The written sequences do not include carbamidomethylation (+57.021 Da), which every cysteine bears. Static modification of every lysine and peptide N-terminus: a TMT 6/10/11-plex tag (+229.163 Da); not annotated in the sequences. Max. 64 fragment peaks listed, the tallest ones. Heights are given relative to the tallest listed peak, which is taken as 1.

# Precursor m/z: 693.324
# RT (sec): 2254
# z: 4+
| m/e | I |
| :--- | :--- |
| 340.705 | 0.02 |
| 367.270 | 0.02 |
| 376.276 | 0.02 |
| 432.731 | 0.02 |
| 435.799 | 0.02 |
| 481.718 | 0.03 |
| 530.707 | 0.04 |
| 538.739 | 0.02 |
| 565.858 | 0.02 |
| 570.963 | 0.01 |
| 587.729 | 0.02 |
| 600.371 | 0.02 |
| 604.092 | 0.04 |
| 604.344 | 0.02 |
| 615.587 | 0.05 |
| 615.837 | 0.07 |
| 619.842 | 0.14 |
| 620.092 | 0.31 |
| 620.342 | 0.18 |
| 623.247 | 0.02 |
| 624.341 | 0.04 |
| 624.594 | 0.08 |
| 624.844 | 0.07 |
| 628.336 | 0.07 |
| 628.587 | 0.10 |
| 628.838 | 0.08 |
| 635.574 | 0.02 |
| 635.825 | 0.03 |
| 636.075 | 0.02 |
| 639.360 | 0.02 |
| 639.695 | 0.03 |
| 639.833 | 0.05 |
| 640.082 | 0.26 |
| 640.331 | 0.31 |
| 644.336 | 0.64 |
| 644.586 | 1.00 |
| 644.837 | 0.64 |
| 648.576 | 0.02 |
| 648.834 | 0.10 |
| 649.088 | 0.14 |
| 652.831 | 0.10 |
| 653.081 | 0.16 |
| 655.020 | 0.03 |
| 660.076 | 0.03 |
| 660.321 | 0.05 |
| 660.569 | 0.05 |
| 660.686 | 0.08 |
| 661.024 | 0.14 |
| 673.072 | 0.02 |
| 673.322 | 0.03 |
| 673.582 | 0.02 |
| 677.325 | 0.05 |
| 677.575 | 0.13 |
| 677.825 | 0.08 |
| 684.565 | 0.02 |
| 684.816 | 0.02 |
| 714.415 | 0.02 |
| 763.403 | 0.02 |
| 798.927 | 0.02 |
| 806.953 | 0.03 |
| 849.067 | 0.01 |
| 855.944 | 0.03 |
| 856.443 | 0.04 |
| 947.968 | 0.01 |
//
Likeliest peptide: RQPS(ph)S(ph)DNANNS(ph)M(ox)IHKK
Confidence: probable, 85%
Lower-ranked matches: none close
Calculated mass: 2769.2680 Da
Fragment ions: {"340.705": "b4-H3PO4++", "367.270": "y2++", "376.276": "y1", "435.799": "y3++", "481.718": "b6-H3PO4++", "530.707": "b6++", "538.739": "b7-H3PO4++", "565.858": "y5++", "570.963": "y10+++", "587.729": "b7++", "600.371": "y6-H3PO4++", "623.247": "b8++", "677.325": "p-CH4SO++++", "677.575": "p-CH4SO++++ isotope", "677.825": "p-CH4SO++++ 2nd isotope", "714.415": "y8-H3PO4++", "763.403": "y8++", "798.927": "y9++", "806.953": "y10-H3PO4++", "855.944": "y10++", "856.443": "y10++ isotope", "947.968": "y12-H3PO4++"}

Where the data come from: Sample source (organism): Plasmodium falciparum 3D7. Recorded for this sample: strain: 3D7 DiCre PP7-HA:loxP; material: schizonts (saponin-lysed parasite pellet); medium: RPMI 1640 with Albumax II in human erythrocytes; extract: SMOAC phosphopeptide enrichment, basic reversed-phase fractionation; tmt channels: vehicle (DMSO) vs rapamycin-induced PP7 disruption, 5 each; fraction: fraction 4. For digestion, trypsin was used. Fragmentation was carried out by CID, with Orbitrap Eclipse as the instrument.